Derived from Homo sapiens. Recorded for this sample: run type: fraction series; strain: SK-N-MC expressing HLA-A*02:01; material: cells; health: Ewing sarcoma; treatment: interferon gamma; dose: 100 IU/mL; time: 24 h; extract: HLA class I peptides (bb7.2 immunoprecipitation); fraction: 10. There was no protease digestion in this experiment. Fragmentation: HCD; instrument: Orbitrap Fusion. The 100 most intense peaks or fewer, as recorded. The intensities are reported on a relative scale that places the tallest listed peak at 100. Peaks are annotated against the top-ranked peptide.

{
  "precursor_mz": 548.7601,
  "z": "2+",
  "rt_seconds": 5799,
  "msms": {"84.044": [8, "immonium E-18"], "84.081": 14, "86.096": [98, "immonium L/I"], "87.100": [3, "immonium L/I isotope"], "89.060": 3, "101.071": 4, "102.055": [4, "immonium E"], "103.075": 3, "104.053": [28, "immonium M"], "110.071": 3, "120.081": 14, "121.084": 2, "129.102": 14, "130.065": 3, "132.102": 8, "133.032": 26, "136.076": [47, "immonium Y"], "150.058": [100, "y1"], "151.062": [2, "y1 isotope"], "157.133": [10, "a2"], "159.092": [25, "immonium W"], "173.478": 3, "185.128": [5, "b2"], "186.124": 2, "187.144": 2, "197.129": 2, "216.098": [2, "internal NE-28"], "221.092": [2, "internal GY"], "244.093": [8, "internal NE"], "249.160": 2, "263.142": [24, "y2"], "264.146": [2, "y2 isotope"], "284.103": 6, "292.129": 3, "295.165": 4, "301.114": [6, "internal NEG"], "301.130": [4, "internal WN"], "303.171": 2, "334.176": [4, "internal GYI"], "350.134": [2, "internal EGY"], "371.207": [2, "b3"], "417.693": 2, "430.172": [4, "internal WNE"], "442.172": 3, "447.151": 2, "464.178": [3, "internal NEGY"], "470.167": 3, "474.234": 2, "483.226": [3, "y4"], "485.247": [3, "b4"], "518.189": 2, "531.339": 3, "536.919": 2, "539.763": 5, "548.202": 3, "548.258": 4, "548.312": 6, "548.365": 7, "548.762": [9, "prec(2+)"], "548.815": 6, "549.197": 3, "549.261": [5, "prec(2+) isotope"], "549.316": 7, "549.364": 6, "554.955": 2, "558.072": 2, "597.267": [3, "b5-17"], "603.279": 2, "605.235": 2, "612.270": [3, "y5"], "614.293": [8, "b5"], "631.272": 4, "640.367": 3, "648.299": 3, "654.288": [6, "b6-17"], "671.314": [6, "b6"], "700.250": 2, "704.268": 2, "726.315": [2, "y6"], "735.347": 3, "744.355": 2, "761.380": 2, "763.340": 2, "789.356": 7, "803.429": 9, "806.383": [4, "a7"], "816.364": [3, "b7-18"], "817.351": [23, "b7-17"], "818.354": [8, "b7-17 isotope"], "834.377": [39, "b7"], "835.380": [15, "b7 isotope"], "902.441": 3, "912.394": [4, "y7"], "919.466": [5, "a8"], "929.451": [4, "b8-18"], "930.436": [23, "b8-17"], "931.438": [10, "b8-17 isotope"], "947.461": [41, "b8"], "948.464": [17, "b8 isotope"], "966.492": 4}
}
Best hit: ALWNEGYIM
Conf.: high, 99%
Next best: nothing close
Molecular formula: C51H73N11O14S
Calculated mass: 1095.5059 Da
Cleavages seen: 7 of 8
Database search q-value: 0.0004
Protein: Signal transducer and activator of transcription 3 (STAT3, P40763)
Position in protein: 578-586
Protein's organism: Homo sapiens
Precursor neutral mass: 1095.506 Da